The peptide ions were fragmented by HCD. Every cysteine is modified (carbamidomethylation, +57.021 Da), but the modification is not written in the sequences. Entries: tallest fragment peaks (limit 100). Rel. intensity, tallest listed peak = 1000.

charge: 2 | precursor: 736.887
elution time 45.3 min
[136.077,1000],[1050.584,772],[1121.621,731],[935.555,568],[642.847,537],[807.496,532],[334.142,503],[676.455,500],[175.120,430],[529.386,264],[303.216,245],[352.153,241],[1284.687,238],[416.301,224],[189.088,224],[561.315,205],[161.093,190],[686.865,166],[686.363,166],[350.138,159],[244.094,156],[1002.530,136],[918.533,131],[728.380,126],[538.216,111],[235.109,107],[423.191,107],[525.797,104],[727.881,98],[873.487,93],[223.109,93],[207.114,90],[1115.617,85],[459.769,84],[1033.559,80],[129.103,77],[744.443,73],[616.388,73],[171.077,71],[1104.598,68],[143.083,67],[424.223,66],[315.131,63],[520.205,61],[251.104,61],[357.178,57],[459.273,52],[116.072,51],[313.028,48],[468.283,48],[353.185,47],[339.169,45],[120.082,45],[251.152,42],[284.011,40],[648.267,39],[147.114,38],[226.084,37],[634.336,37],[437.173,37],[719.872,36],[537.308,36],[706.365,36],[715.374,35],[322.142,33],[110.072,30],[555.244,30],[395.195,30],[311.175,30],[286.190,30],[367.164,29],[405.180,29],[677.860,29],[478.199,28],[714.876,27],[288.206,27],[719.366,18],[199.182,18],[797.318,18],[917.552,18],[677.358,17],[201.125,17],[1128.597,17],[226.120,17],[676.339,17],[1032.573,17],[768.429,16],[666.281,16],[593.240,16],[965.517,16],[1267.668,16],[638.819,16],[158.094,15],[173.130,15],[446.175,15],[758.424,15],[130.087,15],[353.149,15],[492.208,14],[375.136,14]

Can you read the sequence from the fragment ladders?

The neutral mass is 1471.759 Da for the 2+ precursor at m/z 736.887.

y series read C-terminus first; origin at water plus a proton (19.018):
y1 175.120: +156.102 = R
y2 303.216: +128.096 = K
y3 416.301: +113.085 = L/I
y4 529.386: +113.085 = L/I
y5 676.455: +147.069 = F
y6 807.496: +131.041 = M
y7 935.555: +128.059 = Q
y8 1050.584: +115.029 = D
y9 1121.621: +71.037 = A
y10 1284.687: +163.066 = Y
From the last y ion up to MH+: 188.08 = tentatively G + M, or S + T, order unknown

The b series is read from the N-terminus and starts from a proton (1.007):
b2 189.088: +188.081 = tentatively G + M, or S + T, order unknown
b3 352.153: +163.065 = Y
b4 423.191: +71.038 = A
b5 538.216: +115.025 = D
b6 666.281: +128.065 = Q
b7 797.318: +131.037 = M

From these steps alone: (188.081 Da)YADQMFLLKR. Mass does not tell L from I, so L stands for either.

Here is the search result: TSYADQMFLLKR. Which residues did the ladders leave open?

The gap of 188.081 is TS, calculated 188.080.
The peptide's calculated mass is 1471.749 Da.

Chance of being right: 99%
Ion assignments: 175.120: y1+ | 303.216: y2+ | 416.301: y3+ | 529.386: y4+ | 676.455: y5+ | 807.496: y6+ | 935.555: y7+ | 468.283: y7++ | 1050.584: y8+ | 525.797: y8++ | 1121.621: y9+ | 561.315: y9++ | 1284.687: y10+ | 642.847: y10++ | 686.363: y11++ | 189.088: b2+ | 352.153: b3+ | 423.191: b4+ | 538.216: b5+ | 666.281: b6+ | 797.318: b7+ | 158.094: y1-NH3+ | 286.190: y2-NH3+ | 918.533: y7-NH3+ | 459.769: y7-NH3++ | 1032.573: y8-H2O+ | 1033.559: y8-NH3+ | 1104.598: y9-NH3+ | 1267.668: y10-NH3+ | 634.336: y10-NH3++ | 677.358: y11-H2O++ | 171.077: b2-H2O+ | 334.142: b3-H2O+ | 405.180: b4-H2O+ | 520.205: b5-H2O+ | 648.267: b6-H2O+ | 161.093: a2+ | 395.195: a4+ | 727.881: parent-H2O++ | 728.380: parent-NH3++ | 207.114: int. YA-CO | 223.109: int. SY-CO | 235.109: int. YA | 244.094: int. DQ | 251.104: int. SY | 315.131: int. ADQ | 322.142: int. SYA | 350.138: int. YAD | 375.136: int. DQM | 437.173: int. SYAD | 446.175: int. ADQM | 478.199: int. YADQ | 120.082: Imm-F | 136.077: Imm-Y | 686.865: y11++ iso1